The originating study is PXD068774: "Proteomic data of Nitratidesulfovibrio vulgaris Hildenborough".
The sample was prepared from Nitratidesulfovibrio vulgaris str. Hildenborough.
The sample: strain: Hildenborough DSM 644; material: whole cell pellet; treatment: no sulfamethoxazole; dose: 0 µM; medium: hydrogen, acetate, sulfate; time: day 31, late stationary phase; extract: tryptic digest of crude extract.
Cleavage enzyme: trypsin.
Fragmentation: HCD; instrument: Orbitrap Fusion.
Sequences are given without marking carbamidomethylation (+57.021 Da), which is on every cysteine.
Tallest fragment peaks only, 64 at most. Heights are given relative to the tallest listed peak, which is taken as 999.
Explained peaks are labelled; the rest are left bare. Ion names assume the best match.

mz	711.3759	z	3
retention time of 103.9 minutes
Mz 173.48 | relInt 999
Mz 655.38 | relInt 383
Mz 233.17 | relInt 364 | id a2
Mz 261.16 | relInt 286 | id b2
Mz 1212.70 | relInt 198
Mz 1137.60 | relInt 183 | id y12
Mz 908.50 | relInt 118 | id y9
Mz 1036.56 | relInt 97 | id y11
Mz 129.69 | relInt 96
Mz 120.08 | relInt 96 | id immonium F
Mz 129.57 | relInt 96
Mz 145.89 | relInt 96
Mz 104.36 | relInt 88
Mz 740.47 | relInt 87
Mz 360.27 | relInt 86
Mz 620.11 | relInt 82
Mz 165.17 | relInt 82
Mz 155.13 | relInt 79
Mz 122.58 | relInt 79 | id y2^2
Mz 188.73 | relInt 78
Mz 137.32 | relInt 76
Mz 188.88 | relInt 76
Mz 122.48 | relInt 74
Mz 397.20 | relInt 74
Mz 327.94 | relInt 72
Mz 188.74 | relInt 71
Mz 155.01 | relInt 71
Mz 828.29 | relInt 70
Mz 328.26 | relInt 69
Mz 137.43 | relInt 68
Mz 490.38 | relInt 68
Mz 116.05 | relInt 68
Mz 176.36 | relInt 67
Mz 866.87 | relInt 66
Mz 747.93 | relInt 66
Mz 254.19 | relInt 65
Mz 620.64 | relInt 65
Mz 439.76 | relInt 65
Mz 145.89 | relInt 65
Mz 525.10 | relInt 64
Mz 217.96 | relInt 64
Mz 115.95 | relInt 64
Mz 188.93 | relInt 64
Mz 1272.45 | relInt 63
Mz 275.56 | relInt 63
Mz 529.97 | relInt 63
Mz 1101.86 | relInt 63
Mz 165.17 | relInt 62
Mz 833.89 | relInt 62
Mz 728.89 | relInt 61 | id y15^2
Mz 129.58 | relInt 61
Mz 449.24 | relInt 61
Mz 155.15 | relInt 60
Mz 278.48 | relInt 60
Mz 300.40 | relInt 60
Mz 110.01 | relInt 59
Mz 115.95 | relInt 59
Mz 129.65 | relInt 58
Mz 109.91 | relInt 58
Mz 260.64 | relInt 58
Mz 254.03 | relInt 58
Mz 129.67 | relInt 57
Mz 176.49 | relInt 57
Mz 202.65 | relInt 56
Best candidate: IFLGGSTGYVTGAGTQHVAAPK
Match confidence: very likely
Chemical formula: C96H150N26O29; Precursor mass error: -0.2 ppm; From protein: Homocysteine biosynthesis enzyme sulfur-incorporation domain-containing protein (DVU_2938, Q727B7); Location: 225-246; Organism: Nitratidesulfovibrio vulgaris; Precursor neutral mass: 2131.106 Da; Residues whose order the peaks leave open: I1-F2, L3-T7, G8-V10, G12-A13, G14-A20, P21-K22